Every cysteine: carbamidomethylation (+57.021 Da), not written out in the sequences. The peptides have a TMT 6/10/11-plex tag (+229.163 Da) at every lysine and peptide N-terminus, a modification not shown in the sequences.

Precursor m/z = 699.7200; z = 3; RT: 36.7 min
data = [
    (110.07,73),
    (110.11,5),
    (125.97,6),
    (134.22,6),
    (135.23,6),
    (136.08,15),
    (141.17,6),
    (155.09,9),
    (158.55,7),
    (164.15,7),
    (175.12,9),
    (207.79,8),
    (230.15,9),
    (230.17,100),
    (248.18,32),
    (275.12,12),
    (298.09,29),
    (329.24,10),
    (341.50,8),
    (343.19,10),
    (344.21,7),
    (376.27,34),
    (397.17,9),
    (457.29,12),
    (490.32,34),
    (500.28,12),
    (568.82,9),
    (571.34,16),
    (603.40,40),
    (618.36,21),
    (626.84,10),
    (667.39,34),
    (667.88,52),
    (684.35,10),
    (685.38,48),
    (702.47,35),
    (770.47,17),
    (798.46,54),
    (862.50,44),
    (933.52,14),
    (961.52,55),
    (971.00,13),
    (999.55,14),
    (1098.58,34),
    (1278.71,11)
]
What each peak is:
376.27,y1 +K
490.32,y2 +N
603.40,y3 +I
702.47,y4 +V
862.50,y5 +C
999.55,y6 +H
500.28,y6²⁺
568.82,y7²⁺ +H
329.24,b1 +V
457.29,b2 +Q
571.34,b3 +N
685.38,b4 +N
798.46,b5 +L
961.52,b6 +Y
1098.58,b7 +H
770.47,a5
275.12,int HH
298.09,int HC
110.07,imm. H
136.08,imm. Y
230.17,cleaved tag
Proposed sequence: VQNNLYHHCVINK (0.99)
Mods: only the fixed ones
Theoretical neutral mass: 2096.1355 Da
Mass error: +1.3 ppm
Explained intensity: 69%
Bonds covered: 12 of 12
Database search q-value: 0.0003
Neutral mass: 2096.138 Da
Order taken from the database: none

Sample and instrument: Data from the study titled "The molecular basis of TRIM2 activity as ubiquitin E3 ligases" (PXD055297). Species listed for the study: Homo sapiens and Mus musculus. The sample: method: TMT isobaric labelling, high pH reversed-phase fractionation, nanoLC-MS/MS DDA; fraction: fraction 3. Proteins were cut into peptides with trypsin. MS/MS fragmentation: HCD.